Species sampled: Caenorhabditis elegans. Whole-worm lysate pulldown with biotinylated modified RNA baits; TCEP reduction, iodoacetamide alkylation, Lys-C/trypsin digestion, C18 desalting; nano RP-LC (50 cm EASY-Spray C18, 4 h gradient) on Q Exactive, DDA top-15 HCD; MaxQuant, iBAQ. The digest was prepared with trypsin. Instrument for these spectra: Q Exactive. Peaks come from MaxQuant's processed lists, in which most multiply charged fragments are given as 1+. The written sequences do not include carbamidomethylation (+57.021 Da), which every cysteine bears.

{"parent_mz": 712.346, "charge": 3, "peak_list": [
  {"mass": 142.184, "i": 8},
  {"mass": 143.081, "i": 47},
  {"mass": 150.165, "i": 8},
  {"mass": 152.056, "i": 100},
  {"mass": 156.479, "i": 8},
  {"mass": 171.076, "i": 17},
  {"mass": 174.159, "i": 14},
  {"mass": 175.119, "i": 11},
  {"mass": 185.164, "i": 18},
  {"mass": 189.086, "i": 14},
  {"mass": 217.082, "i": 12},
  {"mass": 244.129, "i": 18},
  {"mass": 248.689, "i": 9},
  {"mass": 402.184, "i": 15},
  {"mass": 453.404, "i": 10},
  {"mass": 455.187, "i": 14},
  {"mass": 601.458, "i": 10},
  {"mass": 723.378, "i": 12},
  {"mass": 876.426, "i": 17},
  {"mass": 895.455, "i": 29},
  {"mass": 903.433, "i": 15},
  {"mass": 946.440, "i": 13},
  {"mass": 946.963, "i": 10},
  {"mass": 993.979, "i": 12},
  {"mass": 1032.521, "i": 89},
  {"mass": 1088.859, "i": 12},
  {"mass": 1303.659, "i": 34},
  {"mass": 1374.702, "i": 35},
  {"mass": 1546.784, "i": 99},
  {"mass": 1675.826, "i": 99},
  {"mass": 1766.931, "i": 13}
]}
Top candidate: AATSEETAASAIHEDSLYIR
Conf.: 0.99
Modified residues: none
Chemical formula: C90H143N25O35
Calculated monoisotopic mass: 2134.0178 Da
Intensity explained: 64%
Bonds covered: 10 of 19
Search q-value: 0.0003
Precursor neutral mass: 2134.016 Da
Stretches of unproven order: S4-E5, S10-I12, E14-I19
Annotated peaks:
143.081 → b(2)
171.076 → internal TS-H2O
175.119 → y(1)
189.086 → internal TS
217.082 → internal SE
244.129 → b(3)
723.378 → y(13)++
895.455 → y(7)
946.440 → y(17)++
1032.521 → y(8)
1303.659 → y(11)
1374.702 → y(12)
1546.784 → y(14)
1675.826 → y(15)